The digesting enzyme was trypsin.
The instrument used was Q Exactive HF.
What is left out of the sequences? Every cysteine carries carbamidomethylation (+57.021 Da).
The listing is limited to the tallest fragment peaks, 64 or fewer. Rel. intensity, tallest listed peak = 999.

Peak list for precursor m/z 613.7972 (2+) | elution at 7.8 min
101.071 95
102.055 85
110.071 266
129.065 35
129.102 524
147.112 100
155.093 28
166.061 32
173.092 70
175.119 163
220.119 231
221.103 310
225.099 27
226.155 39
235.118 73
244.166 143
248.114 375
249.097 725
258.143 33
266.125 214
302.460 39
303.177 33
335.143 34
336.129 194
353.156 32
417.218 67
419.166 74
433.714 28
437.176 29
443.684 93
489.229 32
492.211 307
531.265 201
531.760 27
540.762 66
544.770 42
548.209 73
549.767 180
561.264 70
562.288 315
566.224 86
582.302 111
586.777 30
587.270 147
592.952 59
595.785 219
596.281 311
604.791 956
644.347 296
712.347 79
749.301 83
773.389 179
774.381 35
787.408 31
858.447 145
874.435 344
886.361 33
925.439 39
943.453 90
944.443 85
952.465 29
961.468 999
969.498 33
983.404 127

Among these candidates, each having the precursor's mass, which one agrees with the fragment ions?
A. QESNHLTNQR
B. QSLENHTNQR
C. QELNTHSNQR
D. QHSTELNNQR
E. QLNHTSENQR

Result: D, QHSTELNNQR. The number of matched b and y ions is 5 for A, 4 for B, 5 for C, 11 for D and 4 for E.

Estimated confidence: secure, 99%
Ion assignments: 101.071 a1 | 102.055 imm E | 110.071 imm H | 175.119 y1 | 225.099 int(HS) | 248.114 b2-H2O | 249.097 b2-NH3 | 266.125 b2 | 303.177 y2 | 335.143 b3-H2O | 336.129 b3-NH3 | 353.156 b3 | 417.218 y3 | 437.176 b4-NH3 | 531.265 y4 | 540.762 y9-H2O²⁺ | 549.767 y9²⁺ | 566.224 b5-NH3 | 604.791 parent-H2O²⁺ | 644.347 y5 | 773.389 y6 | 874.435 y7 | 943.453 y8-H2O | 944.443 y8-NH3 | 961.468 y8